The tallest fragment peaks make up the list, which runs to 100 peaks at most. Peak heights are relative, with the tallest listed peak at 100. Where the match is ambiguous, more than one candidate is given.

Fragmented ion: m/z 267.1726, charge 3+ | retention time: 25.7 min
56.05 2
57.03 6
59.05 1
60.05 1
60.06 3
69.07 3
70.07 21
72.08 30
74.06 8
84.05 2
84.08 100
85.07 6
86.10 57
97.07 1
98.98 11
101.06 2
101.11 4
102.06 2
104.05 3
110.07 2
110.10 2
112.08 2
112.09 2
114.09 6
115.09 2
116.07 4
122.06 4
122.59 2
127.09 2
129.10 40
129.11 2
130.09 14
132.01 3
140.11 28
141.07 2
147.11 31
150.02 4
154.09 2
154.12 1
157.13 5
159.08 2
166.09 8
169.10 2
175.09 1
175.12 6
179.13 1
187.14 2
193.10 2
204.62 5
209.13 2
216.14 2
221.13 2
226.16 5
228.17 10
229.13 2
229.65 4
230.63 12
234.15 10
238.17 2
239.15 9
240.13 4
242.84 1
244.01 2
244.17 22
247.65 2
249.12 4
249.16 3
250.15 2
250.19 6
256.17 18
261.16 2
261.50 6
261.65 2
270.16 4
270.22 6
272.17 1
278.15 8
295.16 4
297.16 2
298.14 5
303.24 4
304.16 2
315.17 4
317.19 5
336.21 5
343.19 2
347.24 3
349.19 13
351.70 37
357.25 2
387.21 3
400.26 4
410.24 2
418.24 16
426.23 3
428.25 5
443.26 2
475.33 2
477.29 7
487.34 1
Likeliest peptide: KGEKLPK (0.95)
Modifications: none
Calculated monoisotopic mass: 798.4963 Da
Precursor error: -0.5 ppm
Bond coverage: 5 of 6
From protein: High mobility group nucleosome-binding domain-containing protein 4 (HMGN4, O00479)
Position in protein: 48-54
Organism: Homo sapiens
Neutral mass: 798.496 Da
Residues the ladder does not order: G2-E3
Peak annotations: 70.07 Imm-P | 74.06 y1²⁺ | 84.05 Imm-E-H2O | 84.08 Imm-K-NH3 | 86.10 Imm-L/I | 101.11 a1 | 102.06 Imm-E | 122.59 y2²⁺ | 129.10 y1-H2O | 130.09 y1-NH3 | 147.11 y1 | 169.10 b2-NH3 | 179.13 y3²⁺ | 226.16 y2-H2O | 244.17 y2 | 261.50 precursor-NH3³⁺ | 270.16 b5-NH3²⁺ | 297.16 b3-H2O | 298.14 b3-NH3 | 315.17 b3 | 336.21 y6²⁺ | 357.25 y3 | 400.26 precursor²⁺ | 426.23 b4-NH3 | 428.25 internal GEKL | 443.26 b4

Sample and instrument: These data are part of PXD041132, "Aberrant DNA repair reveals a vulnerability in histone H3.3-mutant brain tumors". The sample was prepared from Homo sapiens. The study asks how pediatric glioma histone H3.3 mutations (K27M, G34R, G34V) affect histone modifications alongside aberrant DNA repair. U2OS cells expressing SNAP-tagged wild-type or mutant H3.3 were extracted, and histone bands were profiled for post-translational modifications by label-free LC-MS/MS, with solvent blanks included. Conditions of this sample: strain: U2OS; material: cells (histone gel bands from total extract). Peptides were produced with trypsin as the protease. Spectra were recorded on Q Exactive HF using HCD fragmentation.